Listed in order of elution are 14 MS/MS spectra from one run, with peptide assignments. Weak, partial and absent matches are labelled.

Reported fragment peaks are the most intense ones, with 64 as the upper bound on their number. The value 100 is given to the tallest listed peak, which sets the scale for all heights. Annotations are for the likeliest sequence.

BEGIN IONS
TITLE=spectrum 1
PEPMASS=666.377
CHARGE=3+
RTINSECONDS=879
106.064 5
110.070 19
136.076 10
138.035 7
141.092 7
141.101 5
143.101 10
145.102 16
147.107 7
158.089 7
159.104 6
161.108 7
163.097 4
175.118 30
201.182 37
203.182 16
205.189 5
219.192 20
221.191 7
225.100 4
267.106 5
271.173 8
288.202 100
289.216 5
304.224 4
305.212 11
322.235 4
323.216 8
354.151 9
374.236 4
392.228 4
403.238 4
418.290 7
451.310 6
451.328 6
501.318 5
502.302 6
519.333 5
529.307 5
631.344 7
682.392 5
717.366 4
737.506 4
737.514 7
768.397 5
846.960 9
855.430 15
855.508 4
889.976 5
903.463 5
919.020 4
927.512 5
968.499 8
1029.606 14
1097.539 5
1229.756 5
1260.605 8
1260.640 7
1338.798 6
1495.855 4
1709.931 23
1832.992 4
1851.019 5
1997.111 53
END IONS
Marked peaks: 110.070 -> imm. H | 136.076 -> imm. Y | 175.118 -> y1 | 267.106 -> int HE | 271.173 -> y2-17 | 288.202 -> y2 | 305.212 -> tag ion | 502.302 -> y4 | 631.344 -> y5 | 737.514 -> b1 | 768.397 -> y6 | 846.960 -> b9-17(2+) | 855.430 -> y7 | 968.499 -> y8 | 1029.606 -> b3 | 1097.539 -> y9 | 1229.756 -> b5 | 1260.605 -> y10 | 1495.855 -> b7 | 1709.931 -> b9 | 1997.111 -> precursor
Candidate sequences:
- [iTRAQ8plex]-K[iTRAQ8plex]YELSHEVDLR [0.99]
Order not fixed by the main ion series: V8-D9

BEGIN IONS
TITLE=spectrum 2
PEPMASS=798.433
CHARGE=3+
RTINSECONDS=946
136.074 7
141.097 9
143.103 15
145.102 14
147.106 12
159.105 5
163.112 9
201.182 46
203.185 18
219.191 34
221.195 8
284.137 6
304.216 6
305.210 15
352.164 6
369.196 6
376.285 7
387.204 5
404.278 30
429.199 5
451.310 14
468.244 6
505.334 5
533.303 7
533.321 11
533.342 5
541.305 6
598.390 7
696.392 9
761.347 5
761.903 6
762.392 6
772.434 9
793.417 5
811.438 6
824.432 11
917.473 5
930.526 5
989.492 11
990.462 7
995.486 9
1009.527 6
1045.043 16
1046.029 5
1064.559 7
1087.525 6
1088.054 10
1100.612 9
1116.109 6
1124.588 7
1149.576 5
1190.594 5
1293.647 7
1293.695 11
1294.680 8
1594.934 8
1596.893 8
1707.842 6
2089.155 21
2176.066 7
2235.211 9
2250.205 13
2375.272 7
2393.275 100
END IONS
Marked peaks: 136.074 -> imm. Y | 376.285 -> a1 | 404.278 -> b1 | 451.310 -> y1 | 505.334 -> a2 | 533.321 -> b2 | 541.305 -> b6(2+) | 598.390 -> y2 | 696.392 -> b3 | 761.903 -> b11(2+) | 811.438 -> b12(2+) | 824.432 -> b4 | 1064.559 -> b6-17 | 1100.612 -> y8 | 1293.695 -> b8 | 1294.680 -> y10-18
Candidate sequences:
- [iTRAQ8plex]-VEYQTRPDATGVSSFK[iTRAQ8plex] [0.99]
Order not fixed by the main ion series: T5-R6, P7-D8, A9-G11

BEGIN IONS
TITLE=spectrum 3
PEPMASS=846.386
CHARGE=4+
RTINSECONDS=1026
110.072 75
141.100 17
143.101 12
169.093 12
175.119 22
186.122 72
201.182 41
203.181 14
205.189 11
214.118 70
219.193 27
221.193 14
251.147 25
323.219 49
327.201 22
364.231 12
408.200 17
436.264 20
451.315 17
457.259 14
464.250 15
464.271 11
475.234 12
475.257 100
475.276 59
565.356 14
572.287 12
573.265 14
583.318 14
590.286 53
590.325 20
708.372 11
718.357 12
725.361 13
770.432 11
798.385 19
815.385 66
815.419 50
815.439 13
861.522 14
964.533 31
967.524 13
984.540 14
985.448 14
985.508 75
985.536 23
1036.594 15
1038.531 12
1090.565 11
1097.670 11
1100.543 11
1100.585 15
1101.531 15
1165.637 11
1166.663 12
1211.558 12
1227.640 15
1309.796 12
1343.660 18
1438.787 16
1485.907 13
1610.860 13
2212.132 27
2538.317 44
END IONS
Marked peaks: 110.072 -> imm. H | 436.264 -> b5-18(2+) | 451.315 -> y1 | 565.356 -> y2 | 583.318 -> b7(2+) | 708.372 -> y3-17 | 964.533 -> y6 | 1036.594 -> b6 | 1165.637 -> b7
Candidate sequences:
- [iTRAQ8plex]-RAPPYFEC[Carbamidomethyl]TC[Carbamidomethyl]GDTFDHC[Carbamidomethyl]PAAC[Carbamidomethyl]NK[iTRAQ8plex] [0.60]
- other [0.40]

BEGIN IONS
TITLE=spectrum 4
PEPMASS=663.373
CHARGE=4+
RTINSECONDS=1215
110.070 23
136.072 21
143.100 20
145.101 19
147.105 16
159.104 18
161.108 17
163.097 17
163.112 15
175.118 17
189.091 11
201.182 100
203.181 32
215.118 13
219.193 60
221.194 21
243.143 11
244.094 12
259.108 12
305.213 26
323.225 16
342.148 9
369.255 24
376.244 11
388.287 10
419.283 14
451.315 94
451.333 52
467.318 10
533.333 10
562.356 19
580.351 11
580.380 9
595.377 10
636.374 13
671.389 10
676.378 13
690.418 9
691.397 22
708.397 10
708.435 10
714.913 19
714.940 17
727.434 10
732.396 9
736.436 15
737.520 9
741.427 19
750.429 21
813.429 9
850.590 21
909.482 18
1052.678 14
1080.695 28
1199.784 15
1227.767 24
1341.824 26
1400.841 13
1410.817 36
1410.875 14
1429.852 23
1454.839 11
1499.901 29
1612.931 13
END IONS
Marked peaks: 305.213 -> tag ion | 369.255 -> b1(2+) | 451.315 -> y1 | 467.318 -> b3-18(2+) | 562.356 -> y2-18 | 580.351 -> y2 | 671.389 -> b6(2+) | 690.418 -> y3-18 | 691.397 -> y3-17 | 714.913 -> b7(2+) | 737.520 -> b1 | 741.427 -> b8-18(2+) | 750.429 -> b8(2+) | 850.590 -> b2 | 1052.678 -> a4 | 1080.695 -> b4 | 1227.767 -> b5 | 1341.824 -> b6 | 1410.817 -> b7-18 | 1612.931 -> b9
Candidate sequences:
- [iTRAQ8plex]-K[iTRAQ8plex]ITEFNSALQSDQEK[iTRAQ8plex] [0.99]
Order not fixed by the main ion series: T3-E4, Q10-Q13

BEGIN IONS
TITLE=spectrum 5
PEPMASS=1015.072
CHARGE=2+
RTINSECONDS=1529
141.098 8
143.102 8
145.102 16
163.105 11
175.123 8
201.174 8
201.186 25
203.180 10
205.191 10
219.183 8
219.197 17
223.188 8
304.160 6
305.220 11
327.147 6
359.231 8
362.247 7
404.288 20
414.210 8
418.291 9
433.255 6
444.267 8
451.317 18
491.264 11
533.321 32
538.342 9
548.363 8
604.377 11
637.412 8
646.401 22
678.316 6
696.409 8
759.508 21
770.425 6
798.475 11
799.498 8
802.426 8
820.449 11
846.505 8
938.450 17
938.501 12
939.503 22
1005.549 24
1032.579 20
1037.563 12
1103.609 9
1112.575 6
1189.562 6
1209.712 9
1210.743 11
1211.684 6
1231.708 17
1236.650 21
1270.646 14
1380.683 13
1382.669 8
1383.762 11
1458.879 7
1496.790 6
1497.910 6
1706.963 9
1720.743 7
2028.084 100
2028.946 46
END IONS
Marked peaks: 404.288 -> b1 | 451.317 -> y1 | 533.321 -> b2 | 646.401 -> b3 | 798.475 -> y4 | 846.505 -> b5 | 1032.579 -> b7 | 1103.609 -> b8 | 1112.575 -> y7 | 1270.646 -> y9 | 1383.762 -> y10 | 1496.790 -> y11
Candidate sequences:
- [iTRAQ8plex]-VEILSADAQPSYK[iTRAQ8plex] [0.99]
Order not fixed by the main ion series: P10-Y12

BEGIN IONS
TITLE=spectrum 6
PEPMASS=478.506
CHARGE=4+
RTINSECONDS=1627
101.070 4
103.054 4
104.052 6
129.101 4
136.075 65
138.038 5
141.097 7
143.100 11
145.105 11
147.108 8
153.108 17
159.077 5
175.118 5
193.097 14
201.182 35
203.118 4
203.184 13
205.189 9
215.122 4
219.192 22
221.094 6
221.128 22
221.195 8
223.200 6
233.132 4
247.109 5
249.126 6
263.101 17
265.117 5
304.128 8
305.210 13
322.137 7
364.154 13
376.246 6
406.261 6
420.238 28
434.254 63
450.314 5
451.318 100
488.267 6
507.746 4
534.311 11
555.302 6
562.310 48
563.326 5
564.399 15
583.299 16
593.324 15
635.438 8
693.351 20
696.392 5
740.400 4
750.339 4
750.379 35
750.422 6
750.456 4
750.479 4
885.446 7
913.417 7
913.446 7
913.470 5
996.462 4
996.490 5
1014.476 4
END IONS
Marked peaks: 101.070 -> imm. Q | 104.052 -> imm. M | 136.075 -> imm. Y | 263.101 -> int FD | 265.117 -> int YT | 304.128 -> int GYT-18 | 305.210 -> tag ion | 322.137 -> int GYT | 406.261 -> a1 | 434.254 -> b1 | 451.318 -> y1 | 534.311 -> a2 | 562.310 -> b2 | 564.399 -> y2 | 635.438 -> y3 | 693.351 -> b3 | 750.379 -> b4 | 750.456 -> y4 | 885.446 -> a5 | 913.446 -> b5 | 996.462 -> b6-18 | 1014.476 -> b6
Candidate sequences:
- [iTRAQ8plex]-EQMGYTFDALK[iTRAQ8plex] [0.99]
Order not fixed by the main ion series: none

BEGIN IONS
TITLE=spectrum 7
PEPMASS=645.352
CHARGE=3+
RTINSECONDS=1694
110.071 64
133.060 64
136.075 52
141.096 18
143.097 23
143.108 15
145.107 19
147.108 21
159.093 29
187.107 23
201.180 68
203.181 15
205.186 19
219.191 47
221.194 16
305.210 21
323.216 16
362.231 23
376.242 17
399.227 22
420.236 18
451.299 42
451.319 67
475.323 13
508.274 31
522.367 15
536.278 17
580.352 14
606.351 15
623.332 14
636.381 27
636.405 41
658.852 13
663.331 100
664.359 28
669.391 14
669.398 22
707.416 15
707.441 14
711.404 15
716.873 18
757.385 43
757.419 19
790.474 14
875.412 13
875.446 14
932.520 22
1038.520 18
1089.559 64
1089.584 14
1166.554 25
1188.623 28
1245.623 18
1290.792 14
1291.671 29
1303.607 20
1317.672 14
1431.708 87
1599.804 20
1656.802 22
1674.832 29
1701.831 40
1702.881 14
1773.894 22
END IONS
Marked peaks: 420.236 -> b1 | 451.319 -> y1 | 580.352 -> y2 | 606.351 -> b3 | 711.404 -> y3 | 790.474 -> b5
Candidate sequences:
- [iTRAQ8plex]-DSVAIGSFAAMEK[iTRAQ8plex] [0.90]
Order not fixed by the main ion series: S2-V3, A4-I5, G6-A10

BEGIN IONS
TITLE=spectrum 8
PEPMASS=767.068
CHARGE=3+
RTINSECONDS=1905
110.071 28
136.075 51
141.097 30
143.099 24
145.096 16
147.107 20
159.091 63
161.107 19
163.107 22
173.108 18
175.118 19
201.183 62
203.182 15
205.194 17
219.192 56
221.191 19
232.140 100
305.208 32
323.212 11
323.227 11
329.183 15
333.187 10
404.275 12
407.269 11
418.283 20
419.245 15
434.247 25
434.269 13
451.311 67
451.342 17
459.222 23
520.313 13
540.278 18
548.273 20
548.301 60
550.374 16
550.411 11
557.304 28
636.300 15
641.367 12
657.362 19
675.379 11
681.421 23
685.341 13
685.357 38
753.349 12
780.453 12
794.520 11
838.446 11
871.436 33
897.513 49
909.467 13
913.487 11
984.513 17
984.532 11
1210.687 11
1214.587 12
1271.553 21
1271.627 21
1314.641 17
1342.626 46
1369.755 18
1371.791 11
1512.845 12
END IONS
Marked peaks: 110.071 -> imm. H | 136.075 -> imm. Y | 159.091 -> imm. W | 434.247 -> b1 | 451.311 -> y1 | 520.313 -> a2 | 548.301 -> b2 | 636.300 -> b8(2+) | 657.362 -> a3 | 681.421 -> y3 | 685.357 -> b3 | 753.349 -> b10(2+) | 794.520 -> y4 | 871.436 -> b4 | 984.513 -> b5 | 1214.587 -> b7 | 1314.641 -> a9 | 1342.626 -> b9
Candidate sequences:
- [iTRAQ8plex]-ENHWLDDGAYLMVK[iTRAQ8plex] [0.99]
Order not fixed by the main ion series: M12-V13

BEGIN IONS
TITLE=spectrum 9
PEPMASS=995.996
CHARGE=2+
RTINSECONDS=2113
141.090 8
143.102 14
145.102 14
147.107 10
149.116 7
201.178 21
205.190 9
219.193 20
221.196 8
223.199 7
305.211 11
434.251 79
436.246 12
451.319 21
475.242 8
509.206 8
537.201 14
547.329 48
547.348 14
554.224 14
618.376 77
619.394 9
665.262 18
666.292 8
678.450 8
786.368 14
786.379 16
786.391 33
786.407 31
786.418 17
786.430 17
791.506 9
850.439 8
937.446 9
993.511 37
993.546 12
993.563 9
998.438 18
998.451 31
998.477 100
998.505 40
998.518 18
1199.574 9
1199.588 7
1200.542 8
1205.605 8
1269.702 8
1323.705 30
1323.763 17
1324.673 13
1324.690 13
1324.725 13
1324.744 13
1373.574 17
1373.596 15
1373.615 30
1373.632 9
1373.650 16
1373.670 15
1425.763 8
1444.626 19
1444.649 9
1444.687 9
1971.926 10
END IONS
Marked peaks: 305.211 -> tag ion | 434.251 -> b1 | 547.348 -> b2 | 618.376 -> b3 | 786.391 -> y5 | 993.511 -> b6 | 998.477 -> y7 | 1205.605 -> b8 | 1373.615 -> y10 | 1373.670 -> b9-18 | 1444.649 -> y11
Candidate sequences:
- [iTRAQ8plex]-ELAPYDPDWYYVR [0.90]
Order not fixed by the main ion series: P4-D6, P7-D8, W9-R13

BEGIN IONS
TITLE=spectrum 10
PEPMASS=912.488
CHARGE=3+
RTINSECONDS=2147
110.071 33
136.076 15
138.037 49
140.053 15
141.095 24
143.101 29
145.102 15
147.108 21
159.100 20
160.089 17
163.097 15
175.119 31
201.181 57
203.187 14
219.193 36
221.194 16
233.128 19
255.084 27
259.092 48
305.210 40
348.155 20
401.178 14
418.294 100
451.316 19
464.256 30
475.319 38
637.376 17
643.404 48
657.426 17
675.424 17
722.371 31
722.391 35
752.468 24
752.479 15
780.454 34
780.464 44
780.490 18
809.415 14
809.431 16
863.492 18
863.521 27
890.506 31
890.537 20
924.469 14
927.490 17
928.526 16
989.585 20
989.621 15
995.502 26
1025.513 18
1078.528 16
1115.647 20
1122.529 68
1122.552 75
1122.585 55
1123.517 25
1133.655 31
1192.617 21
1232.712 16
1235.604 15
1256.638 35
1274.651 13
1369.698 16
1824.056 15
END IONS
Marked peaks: 110.071 -> imm. H | 136.076 -> imm. Y | 175.119 -> y1 | 348.155 -> int PYS | 418.294 -> b1 | 464.256 -> b6(2+) | 475.319 -> b2 | 643.404 -> b4 | 722.391 -> y6 | 752.468 -> a5 | 780.464 -> b5 | 927.490 -> b6 | 1122.552 -> y10 | 1235.604 -> y11 | 1256.638 -> b9-18 | 1274.651 -> b9 | 1369.698 -> b10-18
Candidate sequences:
- [iTRAQ8plex]-IGPAHM[Oxidation]PYSLLLPTSDEGLTFR [0.90]
Order not fixed by the main ion series: P3-A4, P7-S9, P13-D16, E17-F21

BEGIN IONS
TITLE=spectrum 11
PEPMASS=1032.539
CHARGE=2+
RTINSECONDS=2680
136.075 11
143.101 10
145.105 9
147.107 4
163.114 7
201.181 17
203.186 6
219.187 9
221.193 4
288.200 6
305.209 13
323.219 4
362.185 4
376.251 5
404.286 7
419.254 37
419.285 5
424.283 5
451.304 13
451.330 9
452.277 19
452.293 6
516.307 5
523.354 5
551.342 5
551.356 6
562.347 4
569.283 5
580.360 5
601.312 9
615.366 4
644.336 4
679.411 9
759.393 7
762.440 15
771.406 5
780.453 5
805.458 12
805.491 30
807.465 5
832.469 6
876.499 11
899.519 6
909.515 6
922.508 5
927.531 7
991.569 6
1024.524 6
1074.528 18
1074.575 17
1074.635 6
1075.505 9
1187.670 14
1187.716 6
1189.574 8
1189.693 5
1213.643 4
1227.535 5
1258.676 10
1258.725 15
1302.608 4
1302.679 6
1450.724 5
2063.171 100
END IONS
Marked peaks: 288.200 -> y2 | 305.209 -> tag ion | 419.254 -> b1 | 516.307 -> b2 | 615.366 -> b3 | 759.393 -> y6 | 762.440 -> b4 | 1074.528 -> y8 | 1302.608 -> y10
Candidate sequences:
- [iTRAQ8plex]-NPVFLDWEVNEELR [0.99]
Order not fixed by the main ion series: L5-D6, W7-E8, V9-E12, L13-R14

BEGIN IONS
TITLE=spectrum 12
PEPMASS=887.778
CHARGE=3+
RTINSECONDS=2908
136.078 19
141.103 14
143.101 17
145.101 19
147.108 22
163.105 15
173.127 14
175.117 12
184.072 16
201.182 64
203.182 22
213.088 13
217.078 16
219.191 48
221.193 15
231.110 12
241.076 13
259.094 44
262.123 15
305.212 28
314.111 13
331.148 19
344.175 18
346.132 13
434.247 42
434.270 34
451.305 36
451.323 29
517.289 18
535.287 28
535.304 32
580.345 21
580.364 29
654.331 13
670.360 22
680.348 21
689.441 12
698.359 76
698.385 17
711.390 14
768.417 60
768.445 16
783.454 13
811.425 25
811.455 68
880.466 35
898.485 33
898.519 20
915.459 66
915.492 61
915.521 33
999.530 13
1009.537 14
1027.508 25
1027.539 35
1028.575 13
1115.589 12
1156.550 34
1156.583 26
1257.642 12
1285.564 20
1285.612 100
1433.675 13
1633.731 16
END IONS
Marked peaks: 136.078 -> imm. Y | 259.094 -> int EE | 305.212 -> tag ion | 434.247 -> b1 | 451.323 -> y1 | 517.289 -> b2-18 | 535.304 -> b2 | 580.364 -> y2 | 670.360 -> a3 | 680.348 -> b3-18 | 698.359 -> b3 | 711.390 -> y3 | 768.417 -> y4 | 783.454 -> a4 | 811.455 -> b4 | 880.466 -> b5-18 | 898.485 -> b5 | 915.492 -> y5 | 999.530 -> a6 | 1027.539 -> b6 | 1028.575 -> y6 | 1115.589 -> y7 | 1156.583 -> b7 | 1285.612 -> b8 | 1633.731 -> b11
Candidate sequences:
- [iTRAQ8plex]-ETYLSEEEFNSIFGMEK[iTRAQ8plex] [0.99]
Order not fixed by the main ion series: F9-N10

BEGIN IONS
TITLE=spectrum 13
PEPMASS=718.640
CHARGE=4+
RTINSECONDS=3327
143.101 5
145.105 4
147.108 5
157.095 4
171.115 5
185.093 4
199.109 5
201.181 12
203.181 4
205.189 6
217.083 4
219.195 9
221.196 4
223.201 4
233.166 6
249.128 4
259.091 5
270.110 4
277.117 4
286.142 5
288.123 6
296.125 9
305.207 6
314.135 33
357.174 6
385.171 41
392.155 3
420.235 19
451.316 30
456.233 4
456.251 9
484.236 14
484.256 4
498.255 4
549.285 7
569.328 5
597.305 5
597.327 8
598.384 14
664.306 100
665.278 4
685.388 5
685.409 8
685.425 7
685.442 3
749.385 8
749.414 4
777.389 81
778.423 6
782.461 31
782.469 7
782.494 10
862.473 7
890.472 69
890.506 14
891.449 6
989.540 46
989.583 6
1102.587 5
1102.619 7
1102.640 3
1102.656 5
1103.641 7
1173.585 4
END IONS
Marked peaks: 157.095 -> int PS-28 | 185.093 -> int PS | 199.109 -> int PT | 217.083 -> int TD | 277.117 -> int FE | 296.125 -> int PTD-18 | 314.135 -> int PTD | 385.171 -> int PTDA | 420.235 -> b1 | 451.316 -> y1 | 484.236 -> int PTDAV | 549.285 -> b2 | 598.384 -> y2 | 664.306 -> b3 | 777.389 -> b4 | 782.469 -> y4 | 862.473 -> a5 | 890.472 -> b5 | 989.540 -> b6
Candidate sequences:
- [iTRAQ8plex]-DEDLLVLPTDAVLFEDPSFK[iTRAQ8plex] [0.99]
Order not fixed by the main ion series: L7-D16, P17-S18

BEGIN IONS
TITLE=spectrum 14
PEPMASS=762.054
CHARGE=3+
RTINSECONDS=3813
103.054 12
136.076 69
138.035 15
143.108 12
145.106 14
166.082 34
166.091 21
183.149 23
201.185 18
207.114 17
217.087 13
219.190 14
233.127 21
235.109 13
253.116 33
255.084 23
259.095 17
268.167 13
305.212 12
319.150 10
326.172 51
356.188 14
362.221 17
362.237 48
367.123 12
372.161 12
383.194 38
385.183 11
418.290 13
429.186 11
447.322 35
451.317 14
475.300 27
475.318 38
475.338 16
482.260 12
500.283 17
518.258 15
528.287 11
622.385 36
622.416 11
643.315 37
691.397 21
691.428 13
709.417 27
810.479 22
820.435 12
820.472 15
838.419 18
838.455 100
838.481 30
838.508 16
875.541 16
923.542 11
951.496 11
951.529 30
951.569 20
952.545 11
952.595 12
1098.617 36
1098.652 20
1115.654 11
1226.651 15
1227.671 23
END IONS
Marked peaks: 136.076 -> imm. Y | 235.109 -> y2-18 | 253.116 -> y2 | 268.167 -> int GPL | 305.212 -> tag ion | 326.172 -> int PLD | 362.237 -> b1 | 383.194 -> int GPLD | 447.322 -> a2 | 475.318 -> b2 | 518.258 -> int ELFQ | 622.385 -> b3 | 691.397 -> b4-18 | 709.417 -> b4 | 820.435 -> b5-18 | 838.455 -> b5 | 923.542 -> a6 | 951.529 -> b6 | 1098.617 -> b7 | 1226.651 -> b8
Candidate sequences:
- [iTRAQ8plex]-GIFSELFQPYGPLDYSF [0.99]
Order not fixed by the main ion series: P9-Y15, S16-F17

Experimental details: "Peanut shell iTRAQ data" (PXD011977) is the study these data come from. The sample material stems from Arachis hypogaea. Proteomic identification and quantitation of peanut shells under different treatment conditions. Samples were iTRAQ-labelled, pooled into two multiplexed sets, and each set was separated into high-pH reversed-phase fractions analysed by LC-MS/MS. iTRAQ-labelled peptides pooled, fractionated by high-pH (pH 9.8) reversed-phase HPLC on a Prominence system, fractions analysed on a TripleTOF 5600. Sample details: run type: fraction series; material: shell; extract: high-pH reversed-phase peptide fraction; itraq channels: mixed treatment conditions. The digesting enzyme was trypsin. Spectrometer: TripleTOF 5600.